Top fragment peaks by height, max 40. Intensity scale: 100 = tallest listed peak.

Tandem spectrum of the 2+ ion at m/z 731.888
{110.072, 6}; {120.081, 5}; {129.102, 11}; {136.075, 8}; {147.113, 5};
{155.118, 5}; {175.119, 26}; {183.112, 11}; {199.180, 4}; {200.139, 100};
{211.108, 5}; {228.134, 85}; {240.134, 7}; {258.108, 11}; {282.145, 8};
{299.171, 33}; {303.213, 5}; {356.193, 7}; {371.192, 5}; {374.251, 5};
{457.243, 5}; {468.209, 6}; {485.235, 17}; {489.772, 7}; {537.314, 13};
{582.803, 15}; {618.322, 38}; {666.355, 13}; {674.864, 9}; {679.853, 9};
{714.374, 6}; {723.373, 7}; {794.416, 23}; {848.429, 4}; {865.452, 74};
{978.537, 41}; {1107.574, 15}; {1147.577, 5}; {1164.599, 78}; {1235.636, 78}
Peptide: NLAGEIAQEYAKR
Match confidence: high, 99%
Mods: none | Share of listed intensity explained: 92% | Backbone bonds with an ion: 12 of 12 | Residues whose order the peaks leave open: none
Labelled peaks: imm(Y) at 136.08; y1 at 175.12; a2 at 200.14; b2-NH3 at 211.11; b2 at 228.13; QE internal at 258.11; b3-NH3 at 282.15; b3 at 299.17; y2 at 303.21; b4 at 356.19; LAGE internal at 371.19; y3 at 374.25; a5 at 457.24; b5-NH3 at 468.21; b5 at 485.24; y8²⁺ at 489.77; y4 at 537.31; y10²⁺ at 582.80; y11²⁺ at 618.32; y5 at 666.36; y12²⁺ at 674.86; prec-NH3²⁺ at 723.37; y6 at 794.42; y7-NH3 at 848.43; y7 at 865.45; y8 at 978.54; y9 at 1107.57; y10-NH3 at 1147.58; y10 at 1164.60; y11 at 1235.64

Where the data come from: Proteolytic enzyme: trypsin. Acquisition was done on Q Exactive HF.